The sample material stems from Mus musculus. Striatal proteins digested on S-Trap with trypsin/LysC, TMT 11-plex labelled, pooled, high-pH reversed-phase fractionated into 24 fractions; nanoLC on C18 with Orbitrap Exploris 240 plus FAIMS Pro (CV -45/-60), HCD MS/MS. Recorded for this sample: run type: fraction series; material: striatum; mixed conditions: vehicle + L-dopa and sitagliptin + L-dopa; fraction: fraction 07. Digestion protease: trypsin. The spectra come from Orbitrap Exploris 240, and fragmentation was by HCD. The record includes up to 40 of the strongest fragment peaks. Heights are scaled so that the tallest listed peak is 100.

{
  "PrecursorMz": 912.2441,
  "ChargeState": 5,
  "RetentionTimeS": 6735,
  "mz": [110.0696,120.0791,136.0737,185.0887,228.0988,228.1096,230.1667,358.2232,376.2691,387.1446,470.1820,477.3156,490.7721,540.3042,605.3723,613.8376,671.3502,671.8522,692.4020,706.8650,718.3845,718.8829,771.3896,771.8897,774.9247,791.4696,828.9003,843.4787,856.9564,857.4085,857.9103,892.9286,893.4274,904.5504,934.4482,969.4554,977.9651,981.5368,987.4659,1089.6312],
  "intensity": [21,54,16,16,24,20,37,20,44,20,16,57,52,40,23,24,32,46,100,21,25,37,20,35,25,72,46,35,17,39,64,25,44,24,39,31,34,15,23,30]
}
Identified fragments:
* 110.07 = imm. H
* 120.08 = imm. F
* 185.09 = int SP
* 230.17 = intact tag
* 358.22 = b1
* 376.27 = y1
* 387.14 = int PSSD
* 477.32 = y2
* 490.77 = b6 2+
* 540.30 = b7 2+
* 605.37 = y3
* 613.84 = b8 2+
* 671.35 = b9 2+
* 671.85 = b9 2+ 13C
* 692.40 = y4
* 706.87 = b10 2+
* 771.39 = b11 2+
* 771.89 = b11 2+ 13C
* 791.47 = y5
* 828.90 = b12 2+
* 843.48 = b5
* 857.41 = b13 2+
* 857.91 = b13 2+ 13C
* 892.93 = b14 2+
* 893.43 = b14 2+ 13C
* 904.55 = y6
* 934.45 = b15-H2O 2+
* 977.97 = b16-H2O 2+
* 1089.63 = y8
Peptide call: [+229.1629]-QPLQFHVFDAEDGATSPSSDTFLGSTEC[+57.0215]TLGQIVSQTK[+229.1629]
Assignment confidence: 0.90
Molecular formula: C193[13C]8H312N48[15N]2O68S | Bonds covered: 18 of 37 | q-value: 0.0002 | Protein match: Copine-6 (Cpne6, Q9Z140) | Protein's organism: Mus musculus | Order taken from the database: P2-F5, T15-L30, G31-Q32